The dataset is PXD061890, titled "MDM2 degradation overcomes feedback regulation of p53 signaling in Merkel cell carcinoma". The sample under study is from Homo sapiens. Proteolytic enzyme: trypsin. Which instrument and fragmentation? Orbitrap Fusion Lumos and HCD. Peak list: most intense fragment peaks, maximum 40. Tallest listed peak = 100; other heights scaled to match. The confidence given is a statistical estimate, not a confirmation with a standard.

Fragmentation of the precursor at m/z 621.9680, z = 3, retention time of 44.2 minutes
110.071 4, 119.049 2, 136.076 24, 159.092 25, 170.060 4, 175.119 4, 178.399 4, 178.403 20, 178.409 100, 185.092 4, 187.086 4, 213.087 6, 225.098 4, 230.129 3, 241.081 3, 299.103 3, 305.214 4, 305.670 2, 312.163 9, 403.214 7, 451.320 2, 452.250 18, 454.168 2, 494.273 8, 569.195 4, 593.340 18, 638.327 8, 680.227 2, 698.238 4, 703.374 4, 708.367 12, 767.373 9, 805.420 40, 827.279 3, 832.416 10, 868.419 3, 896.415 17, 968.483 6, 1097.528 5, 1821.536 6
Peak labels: {"175.119": "y1+", "494.273": "y4+", "593.340": "y5+", "708.367": "y6+", "805.420": "y7+", "403.214": "y7++", "968.483": "y8+", "1097.528": "y9+", "452.250": "b1+", "638.327": "b2+", "767.373": "b3+", "896.415": "b4+", "703.374": "b3-CH4SO+", "832.416": "b4-CH4SO+", "868.419": "a4+", "185.092": "PD-CO internal", "213.087": "PD internal", "136.076": "imm. Y", "159.092": "imm. W", "305.214": "cleaved tag"}
Peptide matches: {"(+304.21)-M(+15.99)WEEYPDVYGVR": "99%"}
Mods: a TMTpro tag on the N-terminus and oxidation on M1 | Calculated monoisotopic mass: 1862.8834 Da | Matched intensity: 56% | Bond coverage: 9 of 11 | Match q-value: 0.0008 | Protein match: Chromodomain-helicase-DNA-binding protein 2 (CHD2, O14647) | Residues: 99-110 | Protein's organism: Homo sapiens | Residues whose order the peaks leave open: Y9-V11